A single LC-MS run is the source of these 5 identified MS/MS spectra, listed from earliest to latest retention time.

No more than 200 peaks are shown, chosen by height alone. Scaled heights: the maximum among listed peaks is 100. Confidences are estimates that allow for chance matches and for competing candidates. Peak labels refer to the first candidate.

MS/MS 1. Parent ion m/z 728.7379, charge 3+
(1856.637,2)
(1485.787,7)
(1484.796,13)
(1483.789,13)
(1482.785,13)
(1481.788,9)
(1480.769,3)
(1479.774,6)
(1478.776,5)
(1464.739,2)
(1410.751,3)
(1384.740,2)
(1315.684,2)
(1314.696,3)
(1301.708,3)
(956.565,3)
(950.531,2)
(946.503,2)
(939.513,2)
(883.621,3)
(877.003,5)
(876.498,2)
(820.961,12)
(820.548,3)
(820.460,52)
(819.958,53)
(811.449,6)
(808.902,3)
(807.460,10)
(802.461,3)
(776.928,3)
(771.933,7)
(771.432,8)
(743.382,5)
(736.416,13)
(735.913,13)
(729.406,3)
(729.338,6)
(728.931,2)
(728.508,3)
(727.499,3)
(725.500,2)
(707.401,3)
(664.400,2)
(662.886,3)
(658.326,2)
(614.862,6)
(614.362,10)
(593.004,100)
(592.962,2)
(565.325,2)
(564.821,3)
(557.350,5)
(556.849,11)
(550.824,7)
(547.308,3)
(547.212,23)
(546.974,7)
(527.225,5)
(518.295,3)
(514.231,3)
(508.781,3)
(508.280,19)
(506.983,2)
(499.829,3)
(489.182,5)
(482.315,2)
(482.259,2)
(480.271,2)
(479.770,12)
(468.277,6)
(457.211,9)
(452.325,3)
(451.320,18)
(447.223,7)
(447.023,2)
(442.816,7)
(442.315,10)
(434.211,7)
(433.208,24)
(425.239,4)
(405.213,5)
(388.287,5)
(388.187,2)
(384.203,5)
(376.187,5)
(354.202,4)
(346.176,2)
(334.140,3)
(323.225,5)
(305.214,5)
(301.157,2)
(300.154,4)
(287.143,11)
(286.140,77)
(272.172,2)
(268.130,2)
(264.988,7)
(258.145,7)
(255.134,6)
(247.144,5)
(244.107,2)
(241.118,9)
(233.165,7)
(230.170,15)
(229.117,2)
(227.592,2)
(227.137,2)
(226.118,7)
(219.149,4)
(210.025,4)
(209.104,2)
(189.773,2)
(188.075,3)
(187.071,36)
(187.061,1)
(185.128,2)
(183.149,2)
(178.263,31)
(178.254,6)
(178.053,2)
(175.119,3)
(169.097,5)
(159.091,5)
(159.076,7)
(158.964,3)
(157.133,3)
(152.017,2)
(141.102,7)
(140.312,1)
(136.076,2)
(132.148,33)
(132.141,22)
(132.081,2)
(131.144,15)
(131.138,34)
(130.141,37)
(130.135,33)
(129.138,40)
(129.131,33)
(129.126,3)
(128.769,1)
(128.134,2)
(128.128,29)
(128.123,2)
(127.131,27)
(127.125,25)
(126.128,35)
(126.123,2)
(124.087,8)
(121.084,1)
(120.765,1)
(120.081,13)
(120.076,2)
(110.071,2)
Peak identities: 120.081: F immonium | 121.084: F immonium M+1 | 126.123: tag reporter | 126.128: tag reporter | 127.125: tag reporter | 127.131: tag reporter | 128.123: tag reporter | 128.128: tag reporter | 128.134: tag reporter | 129.126: tag reporter | 129.131: tag reporter | 129.138: tag reporter | 130.135: tag reporter | 130.141: tag reporter | 131.138: tag reporter | 131.144: tag reporter | 132.141: tag reporter | 132.148: tag reporter | 159.076: a2 | 159.091: W immonium | 187.071: b2 | 188.075: b2 M+1 | 226.118: int(PAG) | 258.145: a3 | 268.130: b3-18 | 286.140: b3 | 287.143: b3 M+1 | 305.214: intact tag | 405.213: a4 | 433.208: b4 | 434.211: b4 M+1 | 442.315: y2^2 | 442.816: y2^2 M+1 | 451.320: y1 | 452.325: y1 M+1 | 499.829: y3^2 | 527.225: int(PAGWD) | 556.849: y4^2 | 557.350: y4^2 M+1 | 614.362: y5^2 | 614.862: y5^2 M+1 | 707.401: y6^2 | 735.913: y7^2 | 736.416: y7^2 M+1 | 771.432: y8^2 | 771.933: y8^2 M+1 | 811.449: y9-17^2 | 819.958: y9^2 | 820.460: y9^2 M+1 | 820.961: y9^2 M+2 | 876.498: y10^2 | 883.621: y2
Rank 1: DAVFIPAGWDNDK(tmtpro)K(tmtpro), confident
Molecular formula: C88[13C]14H156N20[15N]4O28
Cleavages seen: 12 of 13
Neutral mass: 2183.192 Da

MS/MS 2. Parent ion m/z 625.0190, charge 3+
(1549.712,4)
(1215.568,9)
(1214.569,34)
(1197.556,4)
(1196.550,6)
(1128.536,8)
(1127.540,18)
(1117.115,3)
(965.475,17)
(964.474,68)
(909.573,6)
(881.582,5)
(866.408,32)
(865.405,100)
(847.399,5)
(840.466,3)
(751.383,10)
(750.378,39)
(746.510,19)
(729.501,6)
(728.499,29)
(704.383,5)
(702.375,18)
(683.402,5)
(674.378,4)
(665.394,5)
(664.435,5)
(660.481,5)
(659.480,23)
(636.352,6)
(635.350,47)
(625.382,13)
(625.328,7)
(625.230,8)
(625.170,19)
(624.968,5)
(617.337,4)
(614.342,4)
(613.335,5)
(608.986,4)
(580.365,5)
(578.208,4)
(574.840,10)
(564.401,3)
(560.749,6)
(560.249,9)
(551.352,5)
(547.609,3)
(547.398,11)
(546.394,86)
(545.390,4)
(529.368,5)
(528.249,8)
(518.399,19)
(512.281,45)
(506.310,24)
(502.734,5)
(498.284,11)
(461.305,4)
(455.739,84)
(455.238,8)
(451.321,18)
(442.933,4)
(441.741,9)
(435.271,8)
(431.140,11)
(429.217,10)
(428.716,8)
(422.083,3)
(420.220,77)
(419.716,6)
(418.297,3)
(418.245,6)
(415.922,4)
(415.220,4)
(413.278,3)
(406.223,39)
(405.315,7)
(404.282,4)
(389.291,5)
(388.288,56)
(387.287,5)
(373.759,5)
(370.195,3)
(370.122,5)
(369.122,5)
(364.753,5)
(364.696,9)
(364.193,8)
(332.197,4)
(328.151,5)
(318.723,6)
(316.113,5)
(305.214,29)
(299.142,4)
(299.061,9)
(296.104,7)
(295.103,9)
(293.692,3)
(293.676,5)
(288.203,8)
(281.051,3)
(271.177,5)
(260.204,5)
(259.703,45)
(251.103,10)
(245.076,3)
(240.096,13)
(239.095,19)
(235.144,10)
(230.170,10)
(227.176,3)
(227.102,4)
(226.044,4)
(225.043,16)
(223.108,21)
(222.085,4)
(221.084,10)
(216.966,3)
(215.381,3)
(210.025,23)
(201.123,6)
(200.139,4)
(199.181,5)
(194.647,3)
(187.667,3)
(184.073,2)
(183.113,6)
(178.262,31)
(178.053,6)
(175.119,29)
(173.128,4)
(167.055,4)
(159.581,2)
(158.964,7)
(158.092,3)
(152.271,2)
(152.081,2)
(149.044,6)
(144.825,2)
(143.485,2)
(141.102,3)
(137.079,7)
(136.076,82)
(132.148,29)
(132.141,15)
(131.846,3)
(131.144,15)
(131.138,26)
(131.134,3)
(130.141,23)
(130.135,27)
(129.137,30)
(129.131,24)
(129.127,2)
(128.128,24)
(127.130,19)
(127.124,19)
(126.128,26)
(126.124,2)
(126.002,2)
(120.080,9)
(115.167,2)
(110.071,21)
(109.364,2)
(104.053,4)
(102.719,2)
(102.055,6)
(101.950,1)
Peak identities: 102.055: E immonium | 120.080: F immonium | 126.124: tag reporter | 126.128: tag reporter | 127.124: tag reporter | 127.130: tag reporter | 128.128: tag reporter | 129.127: tag reporter | 129.131: tag reporter | 129.137: tag reporter | 130.135: tag reporter | 130.141: tag reporter | 131.134: tag reporter | 131.138: tag reporter | 131.144: tag reporter | 132.141: tag reporter | 132.148: tag reporter | 136.076: Y immonium | 137.079: Y immonium M+1 | 158.092: y1-17 | 173.128: int(LS-28) | 175.119: y1 | 183.113: int(LS-18) | 199.181: int(LL-28) | 201.123: int(LS) | 223.108: int(SY-28) | 227.176: int(LL) | 245.076: int(DE) | 251.103: int(SY) | 271.177: y2-17 | 288.203: y2 | 305.214: intact tag | 316.113: int(DEA) | 332.197: int(AFI) | 364.753: b4-18^2 | 373.759: b4^2 | 405.315: a1 | 418.245: y3-17 | 431.140: int(DDEA) | 435.271: y3 | 506.310: y4 | 518.399: a2 | 529.368: b2-17 | 546.394: b2 | 547.398: b2 M+1 | 617.337: y5-18 | 635.350: y5 | 636.352: y5 M+1 | 659.480: b3 | 660.481: b3 M+1 | 728.499: b4-18 | 729.501: b4-18 M+1 | 746.510: b4 | 750.378: y6 | 751.383: y6 M+1 | 847.399: y7-18 | 865.405: y7 | 866.408: y7 M+1 | 881.582: a5 | 909.573: b5 | 964.474: y8 | 965.475: y8 M+1 | 1127.540: y9 | 1128.536: y9 M+1 | 1196.550: y10-18 | 1197.556: y10-18 M+1 | 1214.569: y10 | 1215.568: y10 M+1
Rank 1: K(tmtpro)LLSYVDDEAFIR, confident
Molecular formula: C80[13C]7H138N18[15N]2O25
Cleavages seen: 11 of 12
Neutral mass: 1872.035 Da

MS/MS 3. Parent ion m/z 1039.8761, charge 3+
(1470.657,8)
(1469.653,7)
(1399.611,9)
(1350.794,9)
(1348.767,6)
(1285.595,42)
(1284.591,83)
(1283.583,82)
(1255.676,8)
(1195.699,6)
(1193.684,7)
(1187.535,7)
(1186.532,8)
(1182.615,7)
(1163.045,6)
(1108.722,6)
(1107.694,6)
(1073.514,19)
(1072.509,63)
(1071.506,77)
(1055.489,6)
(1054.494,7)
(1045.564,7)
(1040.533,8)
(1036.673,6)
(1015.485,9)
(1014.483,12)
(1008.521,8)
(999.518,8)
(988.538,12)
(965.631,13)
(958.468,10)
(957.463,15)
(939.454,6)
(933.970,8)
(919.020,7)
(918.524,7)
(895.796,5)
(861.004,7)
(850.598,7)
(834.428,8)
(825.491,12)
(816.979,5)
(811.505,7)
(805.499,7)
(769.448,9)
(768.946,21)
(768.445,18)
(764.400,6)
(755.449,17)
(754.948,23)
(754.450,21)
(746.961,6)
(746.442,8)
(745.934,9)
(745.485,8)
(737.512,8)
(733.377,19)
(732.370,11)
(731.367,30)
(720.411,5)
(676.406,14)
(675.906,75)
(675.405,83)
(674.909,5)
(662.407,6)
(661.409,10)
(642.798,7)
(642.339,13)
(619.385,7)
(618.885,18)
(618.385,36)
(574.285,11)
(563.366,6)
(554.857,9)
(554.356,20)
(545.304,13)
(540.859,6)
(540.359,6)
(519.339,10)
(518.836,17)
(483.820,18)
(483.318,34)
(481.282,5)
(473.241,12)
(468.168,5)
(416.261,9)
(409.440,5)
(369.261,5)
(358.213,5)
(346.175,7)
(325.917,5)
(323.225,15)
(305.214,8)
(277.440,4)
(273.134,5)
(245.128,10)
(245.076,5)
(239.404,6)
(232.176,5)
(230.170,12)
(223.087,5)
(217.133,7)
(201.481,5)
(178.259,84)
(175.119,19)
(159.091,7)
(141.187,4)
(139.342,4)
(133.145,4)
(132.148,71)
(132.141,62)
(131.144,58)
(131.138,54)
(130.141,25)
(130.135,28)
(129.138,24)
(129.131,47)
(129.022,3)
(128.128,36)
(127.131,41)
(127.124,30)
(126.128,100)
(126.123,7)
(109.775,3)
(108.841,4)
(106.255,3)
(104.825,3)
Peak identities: 126.123: tag reporter | 126.128: tag reporter | 127.124: tag reporter | 127.131: tag reporter | 128.128: tag reporter | 129.131: tag reporter | 129.138: tag reporter | 130.135: tag reporter | 130.141: tag reporter | 131.138: tag reporter | 131.144: tag reporter | 132.141: tag reporter | 132.148: tag reporter | 133.145: tag reporter | 159.091: W immonium | 175.119: y1 | 305.214: intact tag | 369.261: b1^2 | 416.261: y3 | 483.318: b3^2 | 483.820: b3^2 M+1 | 518.836: b4^2 | 519.339: b4^2 M+1 | 545.304: y4 | 554.356: b5^2 | 554.857: b5^2 M+1 | 618.385: b6^2 | 618.885: b6^2 M+1 | 619.385: b6^2 M+2 | 675.405: b7^2 | 675.906: b7^2 M+1 | 676.406: b7^2 M+2 | 731.367: y6 | 732.370: y6 M+1 | 737.512: b1 | 768.445: b8^2 | 768.946: b8^2 M+1 | 769.448: b8^2 M+2 | 850.598: b2 | 939.454: y8-18 | 957.463: y8 | 958.468: y8 M+1 | 965.631: b3 | 1014.483: y9 | 1015.485: y9 M+1 | 1036.673: b4 | 1071.506: y10 | 1072.509: y10 M+1 | 1073.514: y10 M+2 | 1107.694: b5 | 1186.532: y11 | 1187.535: y11 M+1 | 1283.583: y12 | 1284.591: y12 M+1 | 1285.595: y12 M+2 | 1469.653: y14 | 1470.657: y14 M+1
Rank 1: (tmtpro)-K(tmtpro)IDAAQNWLADPN(deam)GGPEGEEQIR, confident
Molecular formula: C123[13C]14H215N33[15N]4O45
Cleavages seen: 18 of 22
Neutral mass: 3116.606 Da

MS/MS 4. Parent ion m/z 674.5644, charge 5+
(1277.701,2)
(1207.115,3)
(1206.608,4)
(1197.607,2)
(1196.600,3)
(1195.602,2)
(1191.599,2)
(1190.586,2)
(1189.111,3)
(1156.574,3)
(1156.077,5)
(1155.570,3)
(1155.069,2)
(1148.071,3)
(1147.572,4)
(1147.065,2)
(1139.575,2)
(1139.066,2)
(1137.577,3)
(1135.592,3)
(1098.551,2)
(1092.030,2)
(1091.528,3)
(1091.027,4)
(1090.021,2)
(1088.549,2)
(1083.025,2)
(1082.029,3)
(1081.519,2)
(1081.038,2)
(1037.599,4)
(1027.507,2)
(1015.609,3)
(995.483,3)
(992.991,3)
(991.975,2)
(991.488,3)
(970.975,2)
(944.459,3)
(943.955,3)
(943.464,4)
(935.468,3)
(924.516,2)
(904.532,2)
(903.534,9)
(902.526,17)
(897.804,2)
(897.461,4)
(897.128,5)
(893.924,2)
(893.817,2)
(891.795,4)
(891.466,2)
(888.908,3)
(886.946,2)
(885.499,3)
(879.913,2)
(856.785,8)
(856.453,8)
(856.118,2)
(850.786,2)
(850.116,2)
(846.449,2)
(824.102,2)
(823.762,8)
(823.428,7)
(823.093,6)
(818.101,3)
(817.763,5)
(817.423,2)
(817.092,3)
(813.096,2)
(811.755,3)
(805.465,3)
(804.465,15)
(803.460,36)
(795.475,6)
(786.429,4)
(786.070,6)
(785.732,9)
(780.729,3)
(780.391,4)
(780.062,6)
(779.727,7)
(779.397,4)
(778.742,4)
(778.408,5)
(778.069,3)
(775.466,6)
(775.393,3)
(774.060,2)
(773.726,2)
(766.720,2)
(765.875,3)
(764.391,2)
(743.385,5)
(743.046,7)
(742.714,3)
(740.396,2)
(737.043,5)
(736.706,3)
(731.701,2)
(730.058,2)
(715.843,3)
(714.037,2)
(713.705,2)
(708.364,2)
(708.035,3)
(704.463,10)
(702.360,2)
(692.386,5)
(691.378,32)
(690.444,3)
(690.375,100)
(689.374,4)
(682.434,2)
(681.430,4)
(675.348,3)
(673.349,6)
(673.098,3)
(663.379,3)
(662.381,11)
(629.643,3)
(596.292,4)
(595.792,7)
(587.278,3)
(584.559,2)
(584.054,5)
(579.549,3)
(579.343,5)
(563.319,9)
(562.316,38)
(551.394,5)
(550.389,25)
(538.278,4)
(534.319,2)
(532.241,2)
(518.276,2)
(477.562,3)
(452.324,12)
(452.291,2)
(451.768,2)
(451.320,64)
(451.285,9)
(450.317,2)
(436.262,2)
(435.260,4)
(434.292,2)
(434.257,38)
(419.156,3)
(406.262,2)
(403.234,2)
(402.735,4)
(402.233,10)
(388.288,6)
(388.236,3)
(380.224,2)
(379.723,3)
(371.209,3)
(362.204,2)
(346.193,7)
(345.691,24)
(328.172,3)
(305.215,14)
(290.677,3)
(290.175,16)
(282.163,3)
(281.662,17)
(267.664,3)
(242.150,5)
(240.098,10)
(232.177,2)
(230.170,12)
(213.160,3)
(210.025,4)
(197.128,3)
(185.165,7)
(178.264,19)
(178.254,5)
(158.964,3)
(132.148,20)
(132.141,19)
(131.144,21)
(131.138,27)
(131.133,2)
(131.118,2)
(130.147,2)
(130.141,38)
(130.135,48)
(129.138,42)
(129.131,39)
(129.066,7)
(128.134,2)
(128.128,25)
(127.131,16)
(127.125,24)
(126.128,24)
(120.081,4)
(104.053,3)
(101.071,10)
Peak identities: 101.071: Q immonium | 104.053: M immonium | 126.128: tag reporter | 127.125: tag reporter | 127.131: tag reporter | 128.128: tag reporter | 128.134: tag reporter | 129.131: tag reporter | 129.138: tag reporter | 130.135: tag reporter | 130.141: tag reporter | 130.147: tag reporter | 131.133: tag reporter | 131.138: tag reporter | 131.144: tag reporter | 132.141: tag reporter | 132.148: tag reporter | 185.165: int(IV-28) | 213.160: int(IV) | 242.150: int(QI) | 305.215: intact tag | 406.262: a1 | 434.257: b1 | 434.292: y1-17 | 435.260: b1 M+1 | 436.262: b1 M+2 | 451.320: y1 | 452.324: y1 M+1 | 534.319: a2 | 550.389: y2 | 551.394: y2 M+1 | 562.316: b2 | 563.319: b2 M+1 | 587.278: y7-17^2 | 595.792: y7^2 | 596.292: y7^2 M+1 | 662.381: a3 | 663.379: a3 M+1 | 681.430: y3 | 682.434: y3 M+1 | 690.375: b3 | 690.444: int(GLSK(tmtpro)) | 691.378: b3 M+1 | 692.386: b3 M+2 | 713.705: y14^3 | 714.037: y14^3 M+1 | 742.714: y15^3 | 775.466: a4 | 786.429: b4-17 | 795.475: y4 | 803.460: b4 | 804.465: b4 M+1 | 805.465: b4 M+2 | 823.093: y17^3 | 823.428: y17^3 M+1 | 823.762: y17^3 M+2 | 824.102: y17^3 M+3 | 856.118: y18^3 | 885.499: b5-17 | 893.817: y19^3 | 902.526: b5 | 903.534: b5 M+1 | 904.532: b5 M+2 | 924.516: y5 | 1015.609: b6 | 1037.599: y6
Rank 1: (tmtpro)-EQQIVIQSSGGLSK(tmtpro)DDIENMVK(tmtpro) with a calcium ion in place of two protons (+37.947 Da); the site is not settled, probable
Neutral mass: 3367.786 Da

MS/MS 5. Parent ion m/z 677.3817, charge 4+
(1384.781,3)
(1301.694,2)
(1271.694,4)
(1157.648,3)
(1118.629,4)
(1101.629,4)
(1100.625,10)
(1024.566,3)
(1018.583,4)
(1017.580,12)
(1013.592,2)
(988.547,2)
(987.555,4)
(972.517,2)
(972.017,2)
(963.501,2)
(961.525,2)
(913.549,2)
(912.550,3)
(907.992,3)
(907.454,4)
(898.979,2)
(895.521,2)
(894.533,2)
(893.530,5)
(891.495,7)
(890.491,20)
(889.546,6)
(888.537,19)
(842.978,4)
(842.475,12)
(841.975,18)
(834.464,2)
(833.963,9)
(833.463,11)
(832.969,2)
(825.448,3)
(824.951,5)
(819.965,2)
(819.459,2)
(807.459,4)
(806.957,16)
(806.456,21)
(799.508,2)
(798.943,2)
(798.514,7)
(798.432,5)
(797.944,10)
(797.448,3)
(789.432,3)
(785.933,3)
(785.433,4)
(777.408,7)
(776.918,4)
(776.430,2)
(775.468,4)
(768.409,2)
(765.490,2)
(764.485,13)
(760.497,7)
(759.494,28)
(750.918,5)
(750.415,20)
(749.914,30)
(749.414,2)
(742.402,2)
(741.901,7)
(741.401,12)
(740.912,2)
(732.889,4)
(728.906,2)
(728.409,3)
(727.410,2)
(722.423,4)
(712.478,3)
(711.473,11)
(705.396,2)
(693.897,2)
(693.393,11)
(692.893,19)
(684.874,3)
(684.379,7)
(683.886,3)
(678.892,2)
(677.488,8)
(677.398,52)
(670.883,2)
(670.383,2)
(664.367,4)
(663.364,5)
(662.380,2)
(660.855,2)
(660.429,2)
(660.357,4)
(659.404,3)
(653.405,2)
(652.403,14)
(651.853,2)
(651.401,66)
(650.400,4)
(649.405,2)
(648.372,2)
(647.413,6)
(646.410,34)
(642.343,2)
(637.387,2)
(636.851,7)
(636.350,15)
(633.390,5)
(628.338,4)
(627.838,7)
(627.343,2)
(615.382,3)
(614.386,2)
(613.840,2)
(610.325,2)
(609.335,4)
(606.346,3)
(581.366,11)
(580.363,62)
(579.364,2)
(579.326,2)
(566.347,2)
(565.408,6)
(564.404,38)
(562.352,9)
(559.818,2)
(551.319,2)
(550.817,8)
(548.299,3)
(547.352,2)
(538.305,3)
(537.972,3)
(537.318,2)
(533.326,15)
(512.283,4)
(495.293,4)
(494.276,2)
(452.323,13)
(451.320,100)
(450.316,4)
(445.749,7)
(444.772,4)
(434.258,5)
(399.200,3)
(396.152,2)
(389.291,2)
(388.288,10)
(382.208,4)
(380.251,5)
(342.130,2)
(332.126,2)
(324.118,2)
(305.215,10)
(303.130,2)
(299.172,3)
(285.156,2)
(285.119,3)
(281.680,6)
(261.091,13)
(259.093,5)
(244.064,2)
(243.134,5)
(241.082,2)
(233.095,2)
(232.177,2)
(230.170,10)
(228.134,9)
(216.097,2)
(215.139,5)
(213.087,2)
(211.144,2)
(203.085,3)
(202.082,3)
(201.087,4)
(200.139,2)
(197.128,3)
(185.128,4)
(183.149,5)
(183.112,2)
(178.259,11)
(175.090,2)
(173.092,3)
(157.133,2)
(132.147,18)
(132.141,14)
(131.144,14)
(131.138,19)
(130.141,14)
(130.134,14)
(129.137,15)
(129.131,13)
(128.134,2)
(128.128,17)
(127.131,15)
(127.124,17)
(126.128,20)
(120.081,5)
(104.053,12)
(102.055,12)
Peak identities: 102.055: E immonium | 104.053: M immonium | 126.128: tag reporter | 127.124: tag reporter | 127.131: tag reporter | 128.128: tag reporter | 128.134: tag reporter | 129.131: tag reporter | 129.137: tag reporter | 130.134: tag reporter | 130.141: tag reporter | 131.138: tag reporter | 131.144: tag reporter | 132.141: tag reporter | 132.147: tag reporter | 157.133: int(LA-28) | 173.092: int(AE-28) | 175.090: int(AM-28) | 183.149: int(PI-28) | 185.128: int(LA) | 200.139: a2 | 201.087: int(AE) | 203.085: int(AM) | 211.144: int(PI) | 213.087: int(DP) | 215.139: int(EI-28) | 228.134: b2 | 233.095: int(ME-28) | 243.134: int(EI) | 261.091: int(ME) | 281.680: y2-18^2 | 285.156: int(IGN) | 299.172: int(NLA) | 305.215: intact tag | 332.126: int(AME) | 382.208: int(PIGN) | 399.200: int(GNIN) | 445.749: b5^2 | 451.320: y1 | 452.323: y1 M+1 | 494.276: b6^2 | 495.293: int(PIGNI) | 547.352: int(NK(tmtpro)) | 550.817: b7^2 | 551.319: b7^2 M+1 | 562.352: y2-18 | 579.326: b8^2 | 580.363: y2 | 581.366: y2 M+1 | 609.335: int(PIGNIN) | 627.343: b9-18^2 | 627.838: b9-17^2 | 628.338: b9-17^2 M+1 | 633.390: y3-18 | 636.350: b9^2 | 636.851: b9^2 M+1 | 651.401: y3 | 652.403: y3 M+1 | 653.405: y3 M+2 | 662.380: int(NK(tmtpro)D) | 663.364: int(K(tmtpro)DD) | 664.367: int(K(tmtpro)DD) M+1 | 683.886: b10-18^2 | 684.379: b10-17^2 | 692.893: b10^2 | 693.393: b10^2 M+1 | 693.897: b10^2 M+2 | 740.912: b11-18^2 | 741.401: b11-17^2 | 741.901: b11-17^2 M+1 | 742.402: b11-17^2 M+2 | 749.914: b11^2 | 750.415: b11^2 M+1 | 750.918: b11^2 M+2 | 764.485: y4 | 765.490: y4 M+1 | 775.468: b4 | 777.408: int(NK(tmtpro)DD) | 797.448: b12-18^2 | 797.944: b12-17^2 | 806.456: b12^2 | 806.957: b12^2 M+1 | 807.459: b12^2 M+2 | 832.969: b13-18^2 | 833.463: b13-17^2 | 833.963: b13-17^2 M+1 | 834.464: b13-17^2 M+2 | 841.975: b13^2 | 842.475: b13^2 M+1 | 842.978: b13^2 M+2 | 890.491: b5 | 891.495: b5 M+1 | 893.530: y5 | 894.533: y5 M+1 | 898.979: b14-17^2 | 963.501: b15-17^2 | 972.017: b15^2 | 972.517: b15^2 M+1 | 1024.566: y6 | 1100.625: b7 | 1101.629: b7 M+1 | 1157.648: b8 | 1271.694: b9 | 1384.781: b10
Rank 1: LNK(tmtpro)DDPIGNINLAMEIAEK(tmtpro), confident
Molecular formula: C106[13C]14H202N26[15N]4O37S
Cleavages seen: 16 of 18
Neutral mass: 2705.498 Da

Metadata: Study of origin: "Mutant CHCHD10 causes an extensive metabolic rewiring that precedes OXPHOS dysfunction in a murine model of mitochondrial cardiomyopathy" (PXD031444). This sample is of Mus musculus origin. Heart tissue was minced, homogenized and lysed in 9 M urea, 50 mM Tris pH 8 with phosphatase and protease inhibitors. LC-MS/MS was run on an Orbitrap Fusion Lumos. Experimental condition: material: heart. The enzyme used for digestion was trypsin. Instrument: Orbitrap Fusion Lumos (fragmentation by HCD).